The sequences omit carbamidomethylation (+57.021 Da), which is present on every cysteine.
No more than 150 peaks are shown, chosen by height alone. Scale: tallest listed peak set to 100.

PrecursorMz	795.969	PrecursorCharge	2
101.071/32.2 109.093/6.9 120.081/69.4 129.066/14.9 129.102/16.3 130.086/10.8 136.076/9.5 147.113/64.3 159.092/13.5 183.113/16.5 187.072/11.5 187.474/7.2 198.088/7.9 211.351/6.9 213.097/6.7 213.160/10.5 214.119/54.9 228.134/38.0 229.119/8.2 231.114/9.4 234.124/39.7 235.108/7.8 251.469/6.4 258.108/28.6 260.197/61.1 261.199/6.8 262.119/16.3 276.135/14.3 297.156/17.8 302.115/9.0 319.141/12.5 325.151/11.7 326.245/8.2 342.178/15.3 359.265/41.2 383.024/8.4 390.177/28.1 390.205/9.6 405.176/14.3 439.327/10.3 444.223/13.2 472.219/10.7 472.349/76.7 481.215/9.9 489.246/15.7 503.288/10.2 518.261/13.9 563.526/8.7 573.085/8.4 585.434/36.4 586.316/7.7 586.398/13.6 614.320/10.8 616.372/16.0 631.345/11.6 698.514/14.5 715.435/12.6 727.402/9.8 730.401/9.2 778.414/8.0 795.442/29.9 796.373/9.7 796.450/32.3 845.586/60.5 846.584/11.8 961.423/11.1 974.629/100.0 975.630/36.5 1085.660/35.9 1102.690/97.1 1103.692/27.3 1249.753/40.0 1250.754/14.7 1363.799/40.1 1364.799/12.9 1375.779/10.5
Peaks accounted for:
a2	101.071
F immonium	120.081
b2	129.066
y1-H2O	129.102
y1-NH3	130.086
y1	147.113
internal LV	213.160
internal VN	214.119
b3	228.134
internal NF-CO	234.124
internal QE	258.108
y2	260.197
y2 13C	261.199
internal NF	262.119
internal FQ	276.135
b4-NH3	325.151
internal ILV	326.245
b4	342.178
y3	359.265
internal NFQ	390.177
internal EFL	390.205
internal FQE	405.176
internal LILV	439.327
b5-NH3	472.219
y4	472.349
b5	489.246
internal EFLI	503.288
internal QEFL	518.261
y5	585.434
y10-H2O++	616.372
y6	698.514
y7	845.586
y7 13C	846.584
y8	974.629
y8 13C	975.630
y9-NH3	1085.660
y9	1102.690
y9 13C	1103.692
y10	1249.753
y10 13C	1250.754
y11	1363.799
y11 13C	1364.799
Top hit: GAVNFQEFLILVIK
Estimated probability: 99%
Mods: none
Theoretical neutral mass: 1589.9181 Da
Intensity explained: 77%
Bonds covered: 12 of 13
Source protein: Protein S100-A8 (S100A8, P05109)
Residues: 64-77
Protein's organism: Homo sapiens
Residues the ladder does not order: G1-A2

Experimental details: Sample from Homo sapiens. Fragmentation | HCD.